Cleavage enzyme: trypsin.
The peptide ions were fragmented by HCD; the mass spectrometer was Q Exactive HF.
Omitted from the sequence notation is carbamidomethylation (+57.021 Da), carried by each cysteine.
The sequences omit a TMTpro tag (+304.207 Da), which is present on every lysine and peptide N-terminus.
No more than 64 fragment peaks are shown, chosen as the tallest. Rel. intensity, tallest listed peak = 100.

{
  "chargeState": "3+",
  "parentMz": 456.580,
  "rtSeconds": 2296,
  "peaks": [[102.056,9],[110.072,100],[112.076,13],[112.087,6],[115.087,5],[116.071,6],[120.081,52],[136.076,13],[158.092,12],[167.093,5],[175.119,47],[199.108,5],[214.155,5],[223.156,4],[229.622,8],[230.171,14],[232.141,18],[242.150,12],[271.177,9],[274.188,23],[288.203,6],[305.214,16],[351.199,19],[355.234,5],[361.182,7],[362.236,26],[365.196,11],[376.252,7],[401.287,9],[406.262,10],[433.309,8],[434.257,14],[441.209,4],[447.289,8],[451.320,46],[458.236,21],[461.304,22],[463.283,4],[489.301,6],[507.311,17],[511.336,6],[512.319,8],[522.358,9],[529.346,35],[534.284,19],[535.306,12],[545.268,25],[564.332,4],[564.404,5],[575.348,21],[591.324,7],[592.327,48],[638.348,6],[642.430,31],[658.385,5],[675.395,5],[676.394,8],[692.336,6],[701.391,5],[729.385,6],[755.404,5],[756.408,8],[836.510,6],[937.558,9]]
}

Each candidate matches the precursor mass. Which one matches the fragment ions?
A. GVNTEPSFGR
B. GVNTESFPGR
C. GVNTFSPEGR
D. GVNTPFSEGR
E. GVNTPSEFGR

Candidate C.

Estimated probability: 99%
Annotated peaks: 102.056 imm. E | 112.087 imm. R-NH3 | 120.081 imm. F | 158.092 y1-NH3 | 175.119 y1 | 229.622 y4++ | 232.141 y2 | 305.214 intact tag | 361.182 y3 | 362.236 b1 | 433.309 a2 | 441.209 y4-NH3 | 458.236 y4 | 461.304 b2 | 545.268 y5 | 575.348 b3 | 658.385 b4-H2O | 676.394 b4 | 692.336 y6